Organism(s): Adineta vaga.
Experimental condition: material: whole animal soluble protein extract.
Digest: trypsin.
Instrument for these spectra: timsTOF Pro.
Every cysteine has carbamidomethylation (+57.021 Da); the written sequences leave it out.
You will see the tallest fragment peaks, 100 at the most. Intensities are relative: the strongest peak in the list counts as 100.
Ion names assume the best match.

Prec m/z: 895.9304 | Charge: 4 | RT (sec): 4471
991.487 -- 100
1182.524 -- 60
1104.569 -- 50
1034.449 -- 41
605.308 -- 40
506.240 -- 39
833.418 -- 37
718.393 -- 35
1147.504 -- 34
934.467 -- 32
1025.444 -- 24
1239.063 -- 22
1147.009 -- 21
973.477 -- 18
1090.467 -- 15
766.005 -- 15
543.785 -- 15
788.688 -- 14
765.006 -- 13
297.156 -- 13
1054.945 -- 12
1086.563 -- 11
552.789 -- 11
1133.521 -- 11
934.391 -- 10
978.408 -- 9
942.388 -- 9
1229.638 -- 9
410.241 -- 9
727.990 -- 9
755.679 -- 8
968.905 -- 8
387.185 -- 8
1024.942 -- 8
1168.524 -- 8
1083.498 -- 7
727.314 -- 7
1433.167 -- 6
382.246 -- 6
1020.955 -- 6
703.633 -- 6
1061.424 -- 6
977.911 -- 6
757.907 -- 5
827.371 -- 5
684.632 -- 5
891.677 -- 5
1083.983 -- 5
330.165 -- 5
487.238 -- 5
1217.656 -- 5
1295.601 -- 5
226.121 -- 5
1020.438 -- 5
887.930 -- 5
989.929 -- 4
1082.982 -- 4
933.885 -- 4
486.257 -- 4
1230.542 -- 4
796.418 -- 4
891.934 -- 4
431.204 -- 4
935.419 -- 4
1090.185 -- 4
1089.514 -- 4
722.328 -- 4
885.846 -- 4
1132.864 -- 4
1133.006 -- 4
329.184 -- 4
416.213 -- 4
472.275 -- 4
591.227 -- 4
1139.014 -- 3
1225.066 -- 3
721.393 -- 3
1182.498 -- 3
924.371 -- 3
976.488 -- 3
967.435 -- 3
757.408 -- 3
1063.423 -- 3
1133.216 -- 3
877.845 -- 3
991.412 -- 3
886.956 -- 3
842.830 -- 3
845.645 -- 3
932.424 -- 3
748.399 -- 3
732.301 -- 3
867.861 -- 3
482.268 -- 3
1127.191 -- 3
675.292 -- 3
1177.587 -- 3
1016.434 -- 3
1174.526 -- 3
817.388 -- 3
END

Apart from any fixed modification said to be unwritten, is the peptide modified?
The answer is no.

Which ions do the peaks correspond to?
506.240 [y(4)], 605.308 [y(5) +V], 718.393 [y(6) +I], 833.418 [y(7) +D], 934.467 [y(8) +T], 991.487 [y(9) +G], 1104.569 [y(10) +L], 552.789 [y(10)^2], 1217.656 [y(11) +I], 757.408 [y(14)^2 +PQA], 1132.864 [y(30)^3], 591.227 [b(5)], 924.371 [b(8) +GFE], 1061.424 [b(9) +H], 934.391 [b(16)^2], 977.911 [b(17)^2 +S], 1034.449 [b(18)^2 +I], 1082.982 [b(19)^2 +P], 722.328 [b(19)^3], 1147.009 [b(20)^2 +Q], 765.006 [b(20)^3], 1182.524 [b(21)^2 +A], 788.688 [b(21)^3], 1239.063 [b(22)^2 +I], 1295.601 [b(23)^2 +L], 329.184 [y(3)-NH3], 973.477 [y(9)-H2O], 487.238 [y(9)-H2O^2], 1086.563 [y(10)-H2O], 543.785 [y(10)-H2O^2], 748.399 [y(14)-H2O^2], 968.905 [b(17)-H2O^2], 1025.444 [b(18)-H2O^2], 1230.542 [b(22)-NH3^2], 891.677 [precursor-NH3^4], 226.121 [internal-PQ], 297.156 [internal-PQA], 330.165 [internal-ESI], 387.185 [internal-LGTD], 410.241 [internal-IPQA], 757.907 [y(14)^2+i], 891.934 [precursor-NH3^4+i], 978.408 [b(17)^2+i], 1147.504 [b(20)^2+i]

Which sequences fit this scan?
AIMDCGFEHPSEVQHESIPQAILGTDIVCQAK
Conf.: 0.99
Could also be: none found

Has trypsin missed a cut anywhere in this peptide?
None present.

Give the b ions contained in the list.
b5, b8, b9, b16, b17, b18, b19, b20, b21, b22 and b23.